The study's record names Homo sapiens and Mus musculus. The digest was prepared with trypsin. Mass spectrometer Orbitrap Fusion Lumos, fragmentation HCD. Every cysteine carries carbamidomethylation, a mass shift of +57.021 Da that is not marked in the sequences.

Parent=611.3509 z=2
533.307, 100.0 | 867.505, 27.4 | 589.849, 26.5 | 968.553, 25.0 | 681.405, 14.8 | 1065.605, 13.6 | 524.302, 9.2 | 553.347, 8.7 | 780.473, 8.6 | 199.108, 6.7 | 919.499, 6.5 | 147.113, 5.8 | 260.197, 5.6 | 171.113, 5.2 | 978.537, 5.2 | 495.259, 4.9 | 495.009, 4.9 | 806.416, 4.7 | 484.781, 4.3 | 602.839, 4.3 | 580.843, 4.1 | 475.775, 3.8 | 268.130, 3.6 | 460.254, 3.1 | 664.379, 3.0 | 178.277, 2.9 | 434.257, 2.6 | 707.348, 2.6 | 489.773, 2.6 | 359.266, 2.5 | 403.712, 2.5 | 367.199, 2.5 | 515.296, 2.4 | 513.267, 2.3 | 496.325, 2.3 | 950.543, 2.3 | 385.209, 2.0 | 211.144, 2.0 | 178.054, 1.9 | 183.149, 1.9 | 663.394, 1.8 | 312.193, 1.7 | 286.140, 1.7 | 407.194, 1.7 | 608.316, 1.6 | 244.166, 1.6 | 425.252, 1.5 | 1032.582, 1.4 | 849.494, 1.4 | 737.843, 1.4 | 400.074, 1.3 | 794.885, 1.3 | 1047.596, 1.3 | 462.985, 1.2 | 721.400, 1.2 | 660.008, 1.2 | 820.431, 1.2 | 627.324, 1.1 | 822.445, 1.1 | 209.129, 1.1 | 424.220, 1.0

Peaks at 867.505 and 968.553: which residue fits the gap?
The residue mass of threonine (T) is 101.048, which matches the gap of 101.048.

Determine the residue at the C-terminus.
K = lysine.

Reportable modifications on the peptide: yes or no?
Reportable modification: yes; carbamylation on the N-terminus.

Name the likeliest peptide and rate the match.
[+43.0058]-LPTSVQGHVLK (prob. 0.90)

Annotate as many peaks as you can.
147.113  y1
171.113  internal-PT-28
199.108  internal-PT
260.197  y2
268.130  internal-PTS-18
286.140  internal-PTS
359.266  y3
385.209  internal-PTSV
424.220  b4-18
425.252  y8-18^2
434.257  y8^2
475.775  y9-18^2
484.781  y9^2
496.325  y4
513.267  internal-PTSVQ
524.302  y10-18^2
533.307  y10^2
553.347  y5
602.839  precursor-17^2
664.379  y6-17
681.405  y6
780.473  y7
849.494  y8-18
867.505  y8
950.543  y9-18
968.553  y9
1047.596  y10-18
1065.605  y10

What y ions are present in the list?
y1, y2, y3, y4, y5, y6, y7, y8, y9 and y10.

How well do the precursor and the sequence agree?
The expected m/z is 611.3511, making the error -0.4 ppm.